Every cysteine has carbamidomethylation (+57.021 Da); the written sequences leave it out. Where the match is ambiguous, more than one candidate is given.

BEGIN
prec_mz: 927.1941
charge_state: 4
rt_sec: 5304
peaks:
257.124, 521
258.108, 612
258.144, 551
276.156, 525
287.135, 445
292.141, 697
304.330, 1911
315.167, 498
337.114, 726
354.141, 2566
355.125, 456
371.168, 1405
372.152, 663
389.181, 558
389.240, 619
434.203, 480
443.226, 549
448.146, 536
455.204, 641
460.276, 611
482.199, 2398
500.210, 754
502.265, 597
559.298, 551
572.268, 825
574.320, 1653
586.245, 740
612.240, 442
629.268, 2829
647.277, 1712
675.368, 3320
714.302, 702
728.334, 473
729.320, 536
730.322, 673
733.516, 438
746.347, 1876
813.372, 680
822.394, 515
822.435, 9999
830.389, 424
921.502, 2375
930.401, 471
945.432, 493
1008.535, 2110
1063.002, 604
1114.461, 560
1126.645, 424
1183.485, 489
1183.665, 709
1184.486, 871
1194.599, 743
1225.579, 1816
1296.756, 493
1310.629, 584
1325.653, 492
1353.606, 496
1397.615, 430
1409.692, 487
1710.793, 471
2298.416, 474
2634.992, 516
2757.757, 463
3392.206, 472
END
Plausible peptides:
1) ENQQFVSLNQEGPIPGHYMQVDGESVFTNALEK	probable
Precursor error: +1.5 ppm; Matched intensity: 68%; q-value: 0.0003; Precursor neutral mass: 3704.747 Da; Residues the ladder does not order: E1-Q3, S7-D22, G23-E24, E32-K33
Annotated peaks:
257.124 → int. QQ
258.108 → int. QE
258.144 → y2-H2O
276.156 → y2
287.135 → int. TNA
292.141 → int. PGH
315.167 → int. SLN
354.141 → b3-H2O
355.125 → b3-NH3
371.168 → int. NQQ
372.152 → b3
389.240 → y3
434.203 → int. FTNA
443.226 → int. SLNQ
455.204 → int. PGHY
460.276 → y4
482.199 → b4-H2O
500.210 → b4
574.320 → y5
586.245 → int. PGHYM
629.268 → b5-H2O
647.277 → b5
675.368 → y6
714.302 → int. PGHYMQ
728.334 → b6-H2O
729.320 → b6-NH3
746.347 → b6
822.435 → y7
921.502 → y8
1008.535 → y9
1194.599 → y11

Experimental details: The sample was digested using trypsin. Recorded on Q Exactive.